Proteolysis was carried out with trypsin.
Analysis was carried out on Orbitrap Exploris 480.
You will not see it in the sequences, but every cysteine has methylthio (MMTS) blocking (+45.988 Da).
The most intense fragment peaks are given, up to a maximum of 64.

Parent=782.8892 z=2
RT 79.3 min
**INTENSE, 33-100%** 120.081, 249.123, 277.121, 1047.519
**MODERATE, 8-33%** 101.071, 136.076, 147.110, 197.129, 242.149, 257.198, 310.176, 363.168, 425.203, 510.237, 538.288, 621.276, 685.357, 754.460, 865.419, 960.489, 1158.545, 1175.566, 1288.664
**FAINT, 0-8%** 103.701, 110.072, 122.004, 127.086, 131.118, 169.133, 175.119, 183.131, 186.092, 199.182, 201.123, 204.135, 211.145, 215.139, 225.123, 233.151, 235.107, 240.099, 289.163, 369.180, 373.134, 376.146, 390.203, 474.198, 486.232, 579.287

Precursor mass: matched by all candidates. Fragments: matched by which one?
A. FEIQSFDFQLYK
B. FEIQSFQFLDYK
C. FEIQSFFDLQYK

Candidate B: FEIQSFQFLDYK.

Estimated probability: 0.99
Matched peaks: 277.12 b2, 120.08 imm. F, 1047.52 y8, 249.12 a2, 310.18 y2, 1175.57 y9, 685.36 y5, 1158.55 y9-17, 425.20 y3, 147.11 y1, 1288.66 y10, 242.15 internal IQ, 960.49 y7, 538.29 y4, 510.24 internal SFQF, 363.17 internal QSF, 101.07 imm. Q, 136.08 imm. Y, 390.20 b3, 579.29 y9-18^2, 235.11 internal SF